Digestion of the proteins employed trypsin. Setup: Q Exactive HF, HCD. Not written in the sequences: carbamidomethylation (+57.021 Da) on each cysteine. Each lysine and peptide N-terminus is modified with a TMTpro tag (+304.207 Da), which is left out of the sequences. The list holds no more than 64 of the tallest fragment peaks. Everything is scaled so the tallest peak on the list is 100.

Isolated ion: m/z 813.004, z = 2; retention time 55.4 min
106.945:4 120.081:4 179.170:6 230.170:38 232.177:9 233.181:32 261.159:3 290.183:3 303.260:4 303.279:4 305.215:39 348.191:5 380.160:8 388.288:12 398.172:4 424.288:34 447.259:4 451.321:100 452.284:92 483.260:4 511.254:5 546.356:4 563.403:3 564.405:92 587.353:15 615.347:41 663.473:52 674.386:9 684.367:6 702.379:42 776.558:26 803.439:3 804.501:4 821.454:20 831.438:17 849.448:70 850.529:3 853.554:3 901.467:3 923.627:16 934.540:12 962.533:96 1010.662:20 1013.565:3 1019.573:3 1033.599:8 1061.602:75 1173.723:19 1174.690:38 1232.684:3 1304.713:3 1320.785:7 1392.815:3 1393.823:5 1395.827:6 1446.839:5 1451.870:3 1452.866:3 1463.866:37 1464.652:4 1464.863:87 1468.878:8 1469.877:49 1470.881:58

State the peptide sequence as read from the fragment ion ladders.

Precursor at m/z 813.004 and 2+, hence neutral mass 1623.993 Da.

y ions: C-terminus first, starting mass water plus a proton (19.018):
y1 451.321: +432.303 = K(+304.21)
y2 564.405: +113.084 = L/I
y3 663.473: +99.068 = V
y4 776.558: +113.085 = L/I
y5 923.627: +147.069 = F
y6 1010.662: +87.035 = S
y7 1173.723: +163.061 = Y
Gap from the last y ion to MH+: 451.28 = F with the terminal +304.21

b series, N-terminal residue first, counted from a proton (1.007):
b1 452.284: +451.277 = F with the terminal +304.21
b2 615.347: +163.063 = Y
b3 702.379: +87.032 = S
b4 849.448: +147.069 = F
b5 962.533: +113.085 = L/I
b6 1061.602: +99.069 = V
b7 1174.690: +113.088 = L/I
What remains between the final b ion and the whole peptide (MH+, less water)? 432.30 = K(+304.21)

For the matched peptide, FYSFLVLK, the calculated mass is 1623.989 Da. The ladders do not distinguish L from I.

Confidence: 99%
Peak labels:
451.32  y1
962.53  b5
452.28  b1
564.41  y2
1061.60  b6
849.45  b4
663.47  y3
702.38  b3
615.35  b2
305.22  whole tag
1174.69  b7
424.29  a1
776.56  y4
821.45  a4
1010.66  y6
1173.72  y7
831.44  b4-H2O
923.63  y5
934.54  a5
674.39  a3
380.16  int. YSF-H2O
684.37  b3-H2O
511.25  int. YSFL
348.19  int. SFL
447.26  int. SFLV
120.08  immonium F
398.17  int. YSF
261.16  int. FL